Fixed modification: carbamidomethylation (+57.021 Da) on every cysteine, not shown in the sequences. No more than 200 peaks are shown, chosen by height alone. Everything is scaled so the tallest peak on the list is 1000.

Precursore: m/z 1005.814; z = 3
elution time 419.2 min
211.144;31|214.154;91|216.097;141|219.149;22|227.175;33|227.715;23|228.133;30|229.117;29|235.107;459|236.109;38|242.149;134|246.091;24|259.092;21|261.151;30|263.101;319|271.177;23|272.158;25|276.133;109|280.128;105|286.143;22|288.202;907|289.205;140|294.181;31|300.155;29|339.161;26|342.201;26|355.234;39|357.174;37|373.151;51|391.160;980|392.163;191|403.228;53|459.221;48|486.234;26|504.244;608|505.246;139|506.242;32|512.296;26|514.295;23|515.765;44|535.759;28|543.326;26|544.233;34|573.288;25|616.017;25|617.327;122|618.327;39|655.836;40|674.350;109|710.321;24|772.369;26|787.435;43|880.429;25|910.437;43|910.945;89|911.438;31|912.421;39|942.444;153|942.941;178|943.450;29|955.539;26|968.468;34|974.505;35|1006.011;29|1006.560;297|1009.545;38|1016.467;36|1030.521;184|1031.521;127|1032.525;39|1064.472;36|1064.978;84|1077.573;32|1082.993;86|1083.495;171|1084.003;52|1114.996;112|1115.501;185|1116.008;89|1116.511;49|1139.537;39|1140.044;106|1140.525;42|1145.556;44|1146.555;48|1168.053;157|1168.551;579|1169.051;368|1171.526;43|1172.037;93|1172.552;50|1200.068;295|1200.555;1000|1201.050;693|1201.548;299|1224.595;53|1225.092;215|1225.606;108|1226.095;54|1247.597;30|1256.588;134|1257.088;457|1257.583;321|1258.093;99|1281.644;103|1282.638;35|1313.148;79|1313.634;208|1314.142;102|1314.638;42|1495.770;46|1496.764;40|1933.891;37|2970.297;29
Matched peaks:
288.20 → y2 +LR
403.23 → y3 +D
1030.52 → y9
515.77 → y9++
1145.56 → y10 +D
573.29 → y10++
942.44 → y16++
1064.47 → y18++ +ED
1115.00 → y19++ +T
1171.53 → y20++ +I
1200.07 → y21++ +G
1256.59 → y22++ +I
1313.15 → y23++ +L
263.10 → b2 +DF
391.16 → b3 +Q
504.24 → b4 +L
617.33 → b5 +I
674.35 → b6 +G
787.44 → b7 +I
271.18 → y2-NH3
910.44 → y16-CH4SO++
1082.99 → y19-CH4SO++
1139.54 → y20-CH4SO++
1168.05 → y21-CH4SO++
1224.60 → y22-CH4SO++
1247.60 → y22-H2O++
373.15 → b3-H2O
486.23 → b4-H2O
235.11 → a2
214.15 → QL-CO internal
227.18 → LI internal
229.12 → DL internal
242.15 → QL internal
272.16 → GIT internal
276.13 → FQ internal
300.16 → GEI internal
355.23 → QLI internal
357.17 → GGEI internal
236.11 → a2 iso1
289.21 → y2 iso1
392.16 → b3 iso1
505.25 → b4 iso1
618.33 → b5 iso1
910.95 → y16-CH4SO++ iso1
942.94 → y16++ iso1
943.45 → y16++ iso2
1031.52 → y9 iso1
1032.53 → y9 iso2
1064.98 → y18++ iso1
1083.50 → y19-CH4SO++ iso1
1084.00 → y19-CH4SO++ iso2
1115.50 → y19++ iso1
1116.01 → y19++ iso2
1116.51 → y19++ iso3
1146.56 → y10 iso1
1172.04 → y20++ iso1
Call: DFQLIGITEDYLSLM[Oxidation]DDGGEIRDDLR
How sure: highly likely
Other candidates: -
PTMs: oxidation on M15; Calculated mass: 3014.4179 Da; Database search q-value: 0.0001; Protein: Eukaryotic translation initiation factor 5A (TRIADDRAFT_27257, B3RZU6); Order taken from the database: D1-F2, E9-D10, Y11-D16, G18-D23, L25-R26

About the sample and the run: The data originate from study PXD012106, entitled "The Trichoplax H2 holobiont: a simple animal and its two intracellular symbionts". Sample from Trichoplax sp. H2. Sample details: material: whole animals. Enzyme: trypsin. Mass spectrometer Q Exactive, fragmentation HCD.